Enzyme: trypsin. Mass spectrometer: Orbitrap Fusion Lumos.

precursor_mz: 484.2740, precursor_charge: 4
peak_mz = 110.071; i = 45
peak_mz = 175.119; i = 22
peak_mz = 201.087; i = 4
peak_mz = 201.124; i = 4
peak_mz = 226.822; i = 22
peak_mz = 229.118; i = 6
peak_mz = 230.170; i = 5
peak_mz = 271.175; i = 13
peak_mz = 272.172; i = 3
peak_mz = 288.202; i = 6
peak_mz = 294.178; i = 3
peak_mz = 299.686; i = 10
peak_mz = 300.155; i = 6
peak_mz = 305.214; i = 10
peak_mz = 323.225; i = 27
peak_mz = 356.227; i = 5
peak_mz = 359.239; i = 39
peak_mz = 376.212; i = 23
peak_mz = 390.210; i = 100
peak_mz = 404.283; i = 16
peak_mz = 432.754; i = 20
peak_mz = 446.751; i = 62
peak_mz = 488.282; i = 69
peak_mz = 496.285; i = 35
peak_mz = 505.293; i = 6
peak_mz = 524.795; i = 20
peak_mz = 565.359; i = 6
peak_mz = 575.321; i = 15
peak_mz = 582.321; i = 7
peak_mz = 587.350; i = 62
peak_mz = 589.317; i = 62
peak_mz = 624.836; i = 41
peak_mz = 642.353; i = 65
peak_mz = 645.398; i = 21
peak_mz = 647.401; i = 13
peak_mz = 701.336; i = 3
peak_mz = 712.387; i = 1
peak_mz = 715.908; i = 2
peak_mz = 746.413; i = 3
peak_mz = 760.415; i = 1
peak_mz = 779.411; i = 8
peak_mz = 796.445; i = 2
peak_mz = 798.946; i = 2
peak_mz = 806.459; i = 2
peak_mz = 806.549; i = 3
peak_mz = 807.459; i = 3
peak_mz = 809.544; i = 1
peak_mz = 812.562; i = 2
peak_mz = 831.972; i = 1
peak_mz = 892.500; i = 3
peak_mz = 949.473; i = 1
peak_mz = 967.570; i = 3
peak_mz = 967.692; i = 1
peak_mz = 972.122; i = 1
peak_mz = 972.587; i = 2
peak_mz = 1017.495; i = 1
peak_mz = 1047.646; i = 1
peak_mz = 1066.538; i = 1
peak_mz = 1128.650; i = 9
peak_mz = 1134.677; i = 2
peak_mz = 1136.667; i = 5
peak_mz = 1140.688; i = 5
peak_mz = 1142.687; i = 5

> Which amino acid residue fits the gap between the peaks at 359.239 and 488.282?
The two peaks differ by 129.043; this matches glutamate (E), residue mass 129.043.

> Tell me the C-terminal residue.
Arginine (R).

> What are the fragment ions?
110.071 Imm-H | 175.119 y1+ | 201.087 int(EA) | 201.124 int(VE-CO) | 229.118 int(VE) | 271.175 y2-NH3+ | 288.202 y2+ | 294.178 y5++ | 300.155 int(EAV) | 305.214 tag ion | 359.239 y3+ | 390.210 b4++ | 446.751 b5++ | 488.282 y4+ | 496.285 b6++ | 505.293 b2+ | 524.795 b7++ | 587.350 y5+ | 589.317 b8++ | 624.836 b9++ | 642.353 b3+ | 779.411 b4+ | 892.500 b5+

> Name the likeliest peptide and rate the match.
[+304.2071]-EAHHIVGEAVVEAIR
Chance of being right: 99%

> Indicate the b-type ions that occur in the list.
b2, b3, b4, b5, b6, b7, b8 and b9.

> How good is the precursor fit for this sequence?
Theoretical m/z = 484.2749, thus error = -1.9 ppm.

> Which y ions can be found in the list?
y1, y2, y3, y4 and y5.

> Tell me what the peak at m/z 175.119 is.
That's y1+ at m/z 175.119, in other words the last residue (R), charge 1+.